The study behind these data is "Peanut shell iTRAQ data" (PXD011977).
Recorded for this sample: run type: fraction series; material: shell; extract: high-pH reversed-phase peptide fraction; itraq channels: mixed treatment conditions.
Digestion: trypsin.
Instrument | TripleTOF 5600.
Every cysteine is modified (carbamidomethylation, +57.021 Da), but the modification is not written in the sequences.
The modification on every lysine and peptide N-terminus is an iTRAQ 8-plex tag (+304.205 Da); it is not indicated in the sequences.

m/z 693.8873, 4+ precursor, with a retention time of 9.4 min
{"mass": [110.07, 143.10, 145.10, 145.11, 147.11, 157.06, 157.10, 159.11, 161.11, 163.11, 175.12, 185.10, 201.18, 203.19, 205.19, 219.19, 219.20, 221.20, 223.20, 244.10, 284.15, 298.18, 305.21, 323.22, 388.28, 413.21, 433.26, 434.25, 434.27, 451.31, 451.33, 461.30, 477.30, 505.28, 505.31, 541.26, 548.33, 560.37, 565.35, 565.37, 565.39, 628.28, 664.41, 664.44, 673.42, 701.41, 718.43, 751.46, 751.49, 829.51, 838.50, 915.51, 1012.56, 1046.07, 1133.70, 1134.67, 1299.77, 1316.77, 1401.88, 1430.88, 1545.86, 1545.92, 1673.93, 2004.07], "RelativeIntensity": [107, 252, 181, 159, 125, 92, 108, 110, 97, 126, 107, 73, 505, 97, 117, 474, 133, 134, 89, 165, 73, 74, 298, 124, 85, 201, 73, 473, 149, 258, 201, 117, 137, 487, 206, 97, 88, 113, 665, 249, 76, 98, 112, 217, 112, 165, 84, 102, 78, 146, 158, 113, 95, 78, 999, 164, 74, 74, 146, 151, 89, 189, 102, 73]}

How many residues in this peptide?
Peptide length = 18 residues.

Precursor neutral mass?
2771.520 Da = 4 × (m/z − 1.00728).

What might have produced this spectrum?
EAPVKPSIDQSSSSSVNK
Chance of being right: 99%

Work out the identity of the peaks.
1133.70	b5
565.35	y2
505.28	b2
434.25	b1
305.21	whole tag
664.44	y3
451.33	y1
1545.92	b9
701.41	b4
838.50	y5
1430.88	b8
477.30	a2
915.51	b12-H2O²⁺
673.42	a4
751.46	y4
541.26	internal PSIDQ
1012.56	y7
548.33	y2-NH3
1046.07	b15-H2O²⁺
1299.77	b7-H2O
2004.07	b14-H2O